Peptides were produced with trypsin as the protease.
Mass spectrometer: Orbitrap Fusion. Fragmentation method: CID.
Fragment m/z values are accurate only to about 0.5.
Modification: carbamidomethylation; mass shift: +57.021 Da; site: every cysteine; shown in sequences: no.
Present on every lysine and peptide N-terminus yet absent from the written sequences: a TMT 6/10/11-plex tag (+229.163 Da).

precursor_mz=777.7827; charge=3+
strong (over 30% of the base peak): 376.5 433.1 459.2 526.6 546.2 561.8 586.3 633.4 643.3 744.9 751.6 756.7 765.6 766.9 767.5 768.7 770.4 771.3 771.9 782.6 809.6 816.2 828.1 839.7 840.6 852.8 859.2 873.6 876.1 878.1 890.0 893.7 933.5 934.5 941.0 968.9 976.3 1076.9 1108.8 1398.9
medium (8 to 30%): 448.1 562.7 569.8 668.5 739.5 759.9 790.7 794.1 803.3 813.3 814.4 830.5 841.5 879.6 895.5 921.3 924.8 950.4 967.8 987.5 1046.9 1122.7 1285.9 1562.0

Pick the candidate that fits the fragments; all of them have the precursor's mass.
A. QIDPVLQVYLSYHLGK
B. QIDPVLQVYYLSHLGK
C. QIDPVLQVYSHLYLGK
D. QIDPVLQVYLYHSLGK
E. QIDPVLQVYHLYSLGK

Chosen: D (QIDPVLQVYLYHSLGK). A count of matched b and y ions gives 15 for A, 15 for B, 13 for C, 18 for D and 15 for E.

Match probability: 0.99
What each peak is: 376.5: y1, 433.1: y2, 546.2: y3, 633.4: y4, 770.4: y5, 933.5: y6, 1046.9: y7, 873.6: y13^2, 987.5: y15^2, 586.3: b3, 782.6: b5, 895.5: b6, 1122.7: b8, 561.8: b8^2, 1285.9: b9, 643.3: b9^2, 1398.9: b10, 1562.0: b11, 893.7: b13^2, 950.4: b14^2, 771.9: precursor-18^3, 771.3: y5+i, 934.5: y6+i